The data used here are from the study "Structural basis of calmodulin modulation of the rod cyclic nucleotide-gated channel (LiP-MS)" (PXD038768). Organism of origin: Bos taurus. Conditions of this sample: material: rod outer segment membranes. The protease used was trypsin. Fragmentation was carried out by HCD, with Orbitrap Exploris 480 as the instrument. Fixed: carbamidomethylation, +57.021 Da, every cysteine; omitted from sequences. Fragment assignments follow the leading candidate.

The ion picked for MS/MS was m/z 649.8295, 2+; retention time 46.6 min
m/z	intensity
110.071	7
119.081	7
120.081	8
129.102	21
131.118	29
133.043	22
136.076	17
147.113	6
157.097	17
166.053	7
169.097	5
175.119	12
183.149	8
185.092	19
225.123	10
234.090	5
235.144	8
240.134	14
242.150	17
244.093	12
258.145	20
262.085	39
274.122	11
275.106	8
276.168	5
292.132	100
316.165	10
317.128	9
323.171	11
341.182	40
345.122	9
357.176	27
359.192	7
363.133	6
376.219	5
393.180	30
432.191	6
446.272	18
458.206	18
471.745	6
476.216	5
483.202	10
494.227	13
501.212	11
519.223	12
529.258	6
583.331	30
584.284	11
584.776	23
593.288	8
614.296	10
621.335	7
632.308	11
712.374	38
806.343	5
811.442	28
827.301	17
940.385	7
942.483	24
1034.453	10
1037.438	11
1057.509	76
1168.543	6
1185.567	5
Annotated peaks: 175.119 (y1); 276.168 (y2); 446.272 (y4); 583.331 (y5); 712.374 (y6); 811.442 (y7); 942.483 (y8); 471.745 (y8^2); 1057.509 (y9); 529.258 (y9^2); 1185.567 (y10); 593.288 (y10^2); 242.150 (b2); 357.176 (b3); 1168.543 (y10-17); 584.284 (y10-18^2); 584.776 (y10-17^2); 225.123 (b2-17); 110.071 (imm(H))
Best match: LQDMVEHGITR - 0.99
Modified residues: none
Calculated mass: 1297.6449 Da
Backbone bonds with an ion: 9 of 10
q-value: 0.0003
Protein match: Retinal-specific phospholipid-transporting ATPase ABCA4 (ABCA4, F1MWM0)
Position in protein: 611-621
Order not fixed by the main ion series: G8-I9